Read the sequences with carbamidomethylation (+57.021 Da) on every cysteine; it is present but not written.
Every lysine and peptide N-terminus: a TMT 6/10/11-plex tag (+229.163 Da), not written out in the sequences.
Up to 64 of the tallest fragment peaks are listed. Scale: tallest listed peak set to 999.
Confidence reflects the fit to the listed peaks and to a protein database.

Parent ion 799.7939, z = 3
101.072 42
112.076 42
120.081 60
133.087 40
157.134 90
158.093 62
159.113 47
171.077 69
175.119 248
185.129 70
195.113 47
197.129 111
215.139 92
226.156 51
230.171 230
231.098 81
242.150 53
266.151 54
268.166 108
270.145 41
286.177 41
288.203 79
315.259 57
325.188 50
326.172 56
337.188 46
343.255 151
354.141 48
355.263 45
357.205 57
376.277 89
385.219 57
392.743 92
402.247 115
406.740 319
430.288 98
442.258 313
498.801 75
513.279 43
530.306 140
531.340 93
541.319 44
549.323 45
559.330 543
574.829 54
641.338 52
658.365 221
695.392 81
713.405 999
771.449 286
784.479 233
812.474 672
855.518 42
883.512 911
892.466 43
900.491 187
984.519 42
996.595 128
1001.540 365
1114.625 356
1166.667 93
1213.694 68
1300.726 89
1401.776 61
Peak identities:
ion	m/z
y1	175.119
y2	288.203
y3	402.247
y4	530.306
y5	658.365
y6	771.449
y7	900.491
y8	1001.540
y9	1114.625
y10	1213.694
y11	1300.726
y12	1401.776
b1	343.255
b2	430.288
b3	559.330
b5	713.405
b6	812.474
b7	883.512
b8	996.595
y1-NH3	158.093
y3-NH3	385.219
y4-NH3	513.279
y5-NH3	641.338
y8-NH3	984.519
b3-H2O	541.319
b5-H2O	695.392
b10-H2O	1166.667
a1	315.259
a3	531.340
a6	784.479
a7	855.518
internal AL-CO	157.134
internal AL	185.129
internal LT-H2O	197.129
internal LT	215.139
internal TE	231.098
internal LQ	242.150
internal ALT-H2O	268.166
internal ALT	286.177
internal PGVA	325.188
immonium Q	101.072
whole tag	230.171
ID: ISEPGVALTSVLTELQQNLR
Match probability: 99%
Mods: only the fixed ones
Theoretical neutral mass: 2396.3478 Da
Source protein: AP-4 complex subunit epsilon-1 (Ap4e1, Q80V94)
Protein positions: 1043-1062
Taxon: Mus musculus

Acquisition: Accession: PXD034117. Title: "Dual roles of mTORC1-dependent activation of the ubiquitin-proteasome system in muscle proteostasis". Organism: Mus musculus. Sample details: material: skeletal muscle. Enzyme used for proteolysis: trypsin. Instrument | Q Exactive HF.